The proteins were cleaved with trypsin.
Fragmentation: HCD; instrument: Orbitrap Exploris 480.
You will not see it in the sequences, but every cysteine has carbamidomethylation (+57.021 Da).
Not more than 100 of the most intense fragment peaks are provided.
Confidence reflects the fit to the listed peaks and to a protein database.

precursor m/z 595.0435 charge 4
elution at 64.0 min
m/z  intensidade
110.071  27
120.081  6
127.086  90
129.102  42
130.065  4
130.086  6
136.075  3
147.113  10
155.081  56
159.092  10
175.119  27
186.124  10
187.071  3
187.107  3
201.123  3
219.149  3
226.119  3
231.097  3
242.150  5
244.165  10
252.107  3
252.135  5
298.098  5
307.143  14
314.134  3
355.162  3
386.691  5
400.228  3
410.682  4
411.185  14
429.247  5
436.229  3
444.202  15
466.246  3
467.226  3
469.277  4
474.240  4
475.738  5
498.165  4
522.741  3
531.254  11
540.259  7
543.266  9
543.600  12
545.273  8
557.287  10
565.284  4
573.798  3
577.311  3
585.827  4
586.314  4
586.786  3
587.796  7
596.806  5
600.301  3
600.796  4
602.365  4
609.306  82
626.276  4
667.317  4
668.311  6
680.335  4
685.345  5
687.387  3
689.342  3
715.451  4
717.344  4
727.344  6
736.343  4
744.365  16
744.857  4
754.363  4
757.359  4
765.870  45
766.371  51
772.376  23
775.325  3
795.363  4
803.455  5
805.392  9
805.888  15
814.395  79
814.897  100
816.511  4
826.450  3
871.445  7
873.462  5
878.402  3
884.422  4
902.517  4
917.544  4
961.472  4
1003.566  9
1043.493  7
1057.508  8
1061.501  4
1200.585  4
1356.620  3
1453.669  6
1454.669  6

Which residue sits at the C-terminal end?
It is lysine (K).

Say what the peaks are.
147.113 -> y1; 307.143 -> y2; 444.202 -> y3; 557.287 -> y4; 685.345 -> y5; 772.376 -> y6; 386.691 -> y6(2+); 871.445 -> y7; 436.229 -> y7(2+); 1057.508 -> y9; 540.259 -> b9(2+); 596.806 -> b10(2+); 689.342 -> b12(2+); 129.102 -> y1-H2O; 130.086 -> y1-NH3; 754.363 -> y6-H2O; 626.276 -> b5-H2O; 314.134 -> b5-NH3(2+); 410.682 -> b7-H2O(2+); 467.226 -> b8-H2O(2+); 1061.501 -> b9-H2O; 531.254 -> b9-H2O(2+); 587.796 -> b10-H2O(2+); 680.335 -> b12-H2O(2+); 744.857 -> b13-H2O(2+); 231.097 -> a2; 110.071 -> immonium H

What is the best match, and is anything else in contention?
1) EEKEQHGLQLQGEVSQLHCK: 0.99

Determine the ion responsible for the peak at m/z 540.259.
The signal at m/z 540.259 is annotated b9(2+): the first 9 residues (EEKEQHGLQ), charge 2+.

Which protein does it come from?
Early endosome antigen 1 (Eea1, Q8BL66), residues 403 to 422.